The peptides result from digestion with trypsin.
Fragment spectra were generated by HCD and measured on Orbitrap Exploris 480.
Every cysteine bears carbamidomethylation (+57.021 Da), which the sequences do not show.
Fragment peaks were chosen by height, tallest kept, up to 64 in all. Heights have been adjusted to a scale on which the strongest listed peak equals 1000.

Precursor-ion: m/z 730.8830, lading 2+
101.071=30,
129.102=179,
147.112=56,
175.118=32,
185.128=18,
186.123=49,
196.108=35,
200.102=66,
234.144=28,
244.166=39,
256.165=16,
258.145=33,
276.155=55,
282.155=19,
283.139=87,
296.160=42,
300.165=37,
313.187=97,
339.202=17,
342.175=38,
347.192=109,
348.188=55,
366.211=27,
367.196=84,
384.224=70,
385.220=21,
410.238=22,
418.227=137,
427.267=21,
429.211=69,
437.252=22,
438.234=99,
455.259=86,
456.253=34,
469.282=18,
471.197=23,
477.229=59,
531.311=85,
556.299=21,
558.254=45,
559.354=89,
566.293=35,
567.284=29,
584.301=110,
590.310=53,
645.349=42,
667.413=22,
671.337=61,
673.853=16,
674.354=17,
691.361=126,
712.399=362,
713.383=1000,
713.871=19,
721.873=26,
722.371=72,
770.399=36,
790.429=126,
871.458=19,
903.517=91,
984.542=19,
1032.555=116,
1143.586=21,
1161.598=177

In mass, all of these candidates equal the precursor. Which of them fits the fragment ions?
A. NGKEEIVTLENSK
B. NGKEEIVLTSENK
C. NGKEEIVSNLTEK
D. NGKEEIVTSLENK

Candidate A.

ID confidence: confident, 99%
What each peak is: 129.102 = y1-H2O | 147.112 = y1 | 234.144 = y2 | 282.155 = b3-H2O | 283.139 = b3-NH3 | 300.165 = b3 | 348.188 = y3 | 429.211 = b4 | 477.229 = y4 | 558.254 = b5 | 590.310 = y5 | 645.349 = y11(2+) | 671.337 = b6 | 673.853 = y12(2+) | 674.354 = y12(2+)+i | 691.361 = y6 | 721.873 = p-H2O(2+) | 722.371 = p-NH3(2+) | 770.399 = b7 | 790.429 = y7 | 871.458 = b8 | 903.517 = y8 | 984.542 = b9 | 1032.555 = y9 | 1143.586 = y10-H2O | 1161.598 = y10